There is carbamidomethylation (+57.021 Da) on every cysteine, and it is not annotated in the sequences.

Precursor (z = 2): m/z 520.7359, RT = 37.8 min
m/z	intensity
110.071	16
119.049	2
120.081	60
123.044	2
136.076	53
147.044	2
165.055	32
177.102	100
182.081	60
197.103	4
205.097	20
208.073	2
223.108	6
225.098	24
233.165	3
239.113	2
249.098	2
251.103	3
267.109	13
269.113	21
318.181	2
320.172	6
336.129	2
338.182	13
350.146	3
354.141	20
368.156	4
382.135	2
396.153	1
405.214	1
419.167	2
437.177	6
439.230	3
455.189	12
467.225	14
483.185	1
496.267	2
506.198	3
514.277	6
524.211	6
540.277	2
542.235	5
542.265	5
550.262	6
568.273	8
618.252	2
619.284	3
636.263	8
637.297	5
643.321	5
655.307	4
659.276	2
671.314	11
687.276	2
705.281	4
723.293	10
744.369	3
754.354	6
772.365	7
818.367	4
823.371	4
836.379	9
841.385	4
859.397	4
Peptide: GFISHETSY [very strong, 99%]
Elemental formula: C47H65N11O16
Theoretical neutral mass: 1039.4611 Da
Precursor error: -3.7 ppm
Matched intensity: 81%
Backbone bonds with an ion: 6 of 8
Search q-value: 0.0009
From protein: Serine-repeat antigen protein 6 (SERA6, Q9TY96)
Position in protein: 750-758
Precursor neutral mass: 1039.457 Da
Assigned peaks: 177.10 -> a2, 182.08 -> y1, 120.08 -> immonium F, 136.08 -> immonium Y, 225.10 -> SH internal, 269.11 -> y2, 354.14 -> SHE internal, 205.10 -> b2, 110.07 -> immonium H, 467.23 -> ISHE internal, 338.18 -> ISH internal, 267.11 -> HE internal, 455.19 -> SHET internal, 671.31 -> b6, 723.29 -> y6, 836.38 -> y7, 636.26 -> y5, 772.37 -> b7, 320.17 -> ISH-H2O internal, 754.35 -> b7-H2O, 643.32 -> a6, 841.39 -> b8-H2O, 368.16 -> HET internal, 705.28 -> y6-H2O, 197.10 -> SH-CO internal, 859.40 -> b8, 818.37 -> y7-H2O, 251.10 -> y2-H2O, 350.15 -> HET-H2O internal, 744.37 -> a7, 336.13 -> SHE-H2O internal, 239.11 -> HE-CO internal, 618.25 -> y5-H2O, 249.10 -> HE-H2O internal, 318.18 -> b3, 405.21 -> b4

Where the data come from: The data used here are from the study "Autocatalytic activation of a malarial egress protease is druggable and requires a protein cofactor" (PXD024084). Organism: Plasmodium falciparum 3D7. Recorded for this sample: material: schizonts (in human erythrocytes); extract: anti-HA immunoprecipitate, SDS-PAGE gel band; fraction: gel band C. Cleavage enzyme: trypsin. Spectra were recorded on Orbitrap Fusion Lumos using HCD fragmentation.